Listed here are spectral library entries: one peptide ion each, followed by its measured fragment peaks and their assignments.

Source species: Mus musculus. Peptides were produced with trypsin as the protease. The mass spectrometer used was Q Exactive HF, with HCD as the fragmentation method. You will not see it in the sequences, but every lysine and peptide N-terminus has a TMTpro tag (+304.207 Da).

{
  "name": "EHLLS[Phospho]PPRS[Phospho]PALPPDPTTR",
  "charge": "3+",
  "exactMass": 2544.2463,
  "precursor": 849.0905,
  "mass": [136.062, 158.093, 175.119, 199.108, 230.171, 251.150, 259.141, 301.563, 305.215, 310.140, 312.050, 323.225, 330.060, 348.257, 406.263, 412.231, 430.241, 433.256, 434.258, 451.320, 456.257, 457.241, 474.268, 543.322, 571.316, 589.296, 608.861, 617.866, 643.371, 656.406, 684.402, 701.411, 719.422, 722.425, 728.079, 728.114, 736.422, 742.404, 742.904, 751.414, 762.406, 766.374, 769.960, 776.405, 778.967, 783.401, 783.772, 783.958, 789.776, 792.965, 797.486, 799.388, 866.508, 938.523, 947.529, 1010.545, 1028.554, 1064.577, 1133.593, 1718.912, 1720.913, 1721.922, 1734.910, 1738.934],
  "I": [29, 20, 73, 16, 35, 18, 20, 177, 50, 74, 28, 31, 43, 34, 26, 25, 60, 15, 133, 60, 100, 72, 999, 24, 114, 16, 25, 15, 95, 24, 62, 14, 16, 16, 40, 16, 14, 16, 32, 16, 14, 18, 26, 16, 24, 76, 29, 27, 35, 18, 14, 16, 105, 26, 37, 39, 47, 85, 16, 16, 20, 24, 14, 24],
  "ion": ["", "y1-17", "y1", "PT internal", "", "HL internal", "y2-17", "", "tag ion", "PPD internal", "", "", "", "", "a1", "", "", "", "b1", "", "y4-18", "y4-17", "y4", "a2", "b2", "y5", "b8-98(2+)", "", "", "a3", "b3", "", "", "", "", "", "", "y14-98(2+)", "", "", "", "y7-17", "", "b11-98(2+)", "", "y7", "", "", "", "", "b4", "", "b5-98", "", "", "", "", "y10", "y11-98", "", "", "", "", ""]
}
Posterior probability: 0.99

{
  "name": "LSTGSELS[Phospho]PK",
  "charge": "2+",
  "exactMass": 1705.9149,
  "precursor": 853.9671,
  "mass": [136.062, 167.082, 173.150, 175.119, 179.170, 195.077, 230.171, 232.177, 233.181, 248.194, 301.555, 301.565, 305.215, 323.225, 348.257, 388.288, 390.304, 392.247, 418.299, 420.241, 451.320, 461.303, 487.320, 505.331, 530.362, 538.352, 548.373, 575.857, 588.369, 606.379, 617.395, 635.406, 645.389, 663.400, 722.437, 728.633, 728.672, 730.480, 732.423, 750.435, 795.970, 804.977, 813.981, 851.479, 859.521, 861.464, 879.476, 946.553, 992.561, 1003.574, 1061.583, 1079.590, 1104.617, 1158.631, 1191.654, 1379.775, 1430.793, 1435.809, 1436.808, 1447.807, 1448.808, 1451.816, 1452.819, 1453.829],
  "I": [34, 67, 45, 114, 55, 54, 287, 44, 123, 55, 62, 256, 484, 71, 111, 176, 265, 55, 563, 74, 431, 41, 60, 220, 35, 36, 999, 35, 65, 100, 121, 46, 144, 71, 48, 69, 34, 160, 37, 99, 58, 312, 73, 74, 37, 57, 252, 50, 128, 65, 258, 59, 41, 54, 117, 35, 43, 36, 47, 45, 111, 73, 90, 119],
  "ion": ["", "", "", "", "", "", "", "", "", "", "", "", "tag ion", "", "", "", "a1", "", "b1", "", "y1", "", "b2-18", "b2", "y2-18", "", "y2", "", "b3-18", "b3", "y3-98", "a4", "b4-18", "b4", "a5", "", "", "y4-98", "b5-18", "b5", "", "prec-98(2+)", "", "a6", "y5-98", "b6-18", "b6", "y6-98", "b7", "y7-98", "b8-98", "", "y8-98", "b9-98", "y9-98", "", "", "", "", "", "", "", "", ""]
}
Posterior probability: 0.99

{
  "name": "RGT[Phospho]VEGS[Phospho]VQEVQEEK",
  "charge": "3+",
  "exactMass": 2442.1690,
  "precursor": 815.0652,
  "mass": [136.062, 136.076, 141.103, 158.093, 167.082, 169.098, 175.119, 195.077, 211.108, 230.171, 232.177, 233.180, 241.082, 248.194, 258.109, 270.109, 272.173, 301.191, 301.560, 305.215, 323.225, 348.257, 350.725, 356.191, 388.288, 391.710, 414.279, 415.247, 419.240, 442.274, 443.757, 451.320, 478.269, 487.273, 490.272, 492.746, 513.806, 527.257, 527.803, 562.353, 580.364, 591.832, 594.286, 600.838, 601.376, 640.820, 642.355, 656.354, 665.361, 691.395, 700.444, 705.344, 709.406, 711.376, 722.342, 728.491, 819.456, 820.436, 837.465, 885.409, 936.533, 955.527, 1026.603, 1053.497],
  "I": [213, 243, 181, 112, 131, 175, 281, 167, 88, 300, 89, 100, 141, 129, 153, 167, 94, 451, 608, 452, 159, 243, 304, 138, 331, 96, 211, 230, 142, 651, 89, 999, 263, 156, 85, 95, 177, 188, 136, 148, 461, 302, 334, 180, 326, 136, 111, 301, 169, 199, 84, 178, 422, 129, 155, 115, 170, 227, 232, 151, 155, 113, 122, 156],
  "ion": ["", "", "", "", "", "", "", "", "", "", "", "", "", "", "", "", "", "b3-98(2+)", "", "tag ion", "", "", "b4-98(2+)", "", "", "", "", "b5-98(2+)", "y4(2+)", "", "b6-98(2+)", "y1", "", "", "", "b6(2+)", "", "b7-98(2+)", "", "y2-18", "y2", "", "", "", "b3-98", "b9-98(2+)", "", "", "", "y3-18", "b4-98", "b10-98(2+)", "y3", "", "", "", "y4-18", "y4-17", "y4", "", "y5", "", "", "b7-98"]
}
Posterior probability: 0.99